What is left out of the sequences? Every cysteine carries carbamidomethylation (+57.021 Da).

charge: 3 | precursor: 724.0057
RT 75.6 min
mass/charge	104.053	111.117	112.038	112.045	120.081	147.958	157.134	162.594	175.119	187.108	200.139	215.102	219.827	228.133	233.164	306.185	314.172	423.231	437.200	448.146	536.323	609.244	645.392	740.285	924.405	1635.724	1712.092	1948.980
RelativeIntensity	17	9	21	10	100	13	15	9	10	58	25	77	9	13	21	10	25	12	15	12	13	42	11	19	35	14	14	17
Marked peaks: 104.053 (imm. M) | 175.119 (y1) | 187.108 (a2) | 200.139 (internal-LN-CO) | 215.102 (b2) | 228.133 (internal-LN) | 314.172 (b3) | 437.200 (y3) | 609.244 (y5) | 740.285 (y6) | 924.405 (y8)
Sequence: DVVLNSGSEM(+15.99)VVAIMGDMMR (highly likely)
Theoretical neutral mass: 2168.9938 Da | Error: +0.7 ppm | Intensity explained: 52% | Backbone bonds with an ion: 7 of 19 | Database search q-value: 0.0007 | Protein match: Formate--tetrahydrofolate ligase (fhs, S6A2T9) | Neutral mass: 2168.995 Da

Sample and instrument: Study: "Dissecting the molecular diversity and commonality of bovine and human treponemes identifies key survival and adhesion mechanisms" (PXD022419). The sample: organism: Treponema pedis; material: cell pellet. enzyme=trypsin. Measured on Q Exactive.